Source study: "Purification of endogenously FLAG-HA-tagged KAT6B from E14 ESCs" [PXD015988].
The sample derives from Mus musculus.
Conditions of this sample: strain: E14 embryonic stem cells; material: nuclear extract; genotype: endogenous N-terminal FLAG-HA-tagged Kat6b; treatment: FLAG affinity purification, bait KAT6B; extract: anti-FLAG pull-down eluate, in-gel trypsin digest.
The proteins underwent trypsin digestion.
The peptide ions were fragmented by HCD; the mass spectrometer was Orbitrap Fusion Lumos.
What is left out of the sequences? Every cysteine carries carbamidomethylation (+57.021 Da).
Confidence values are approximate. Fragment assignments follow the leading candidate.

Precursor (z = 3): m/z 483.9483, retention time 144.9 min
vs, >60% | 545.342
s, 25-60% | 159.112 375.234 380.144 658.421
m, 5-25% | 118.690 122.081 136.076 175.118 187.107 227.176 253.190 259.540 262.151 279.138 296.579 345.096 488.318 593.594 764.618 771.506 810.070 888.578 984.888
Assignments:
* 545.342 = y5
* 159.112 = a2
* 658.421 = y6
* 375.234 = y3
* 380.144 = int(YTD)
* 136.076 = Imm-Y
* 187.107 = b2
* 262.151 = y2
* 771.506 = y7
* 175.118 = y1
* 488.318 = y4
* 227.176 = int(IL)
Proposed peptide: SVYTDILLGLLSR, 99%
Molecular formula: C66H112N16O20
Mass error: -0.6 ppm
Matched intensity: 80%
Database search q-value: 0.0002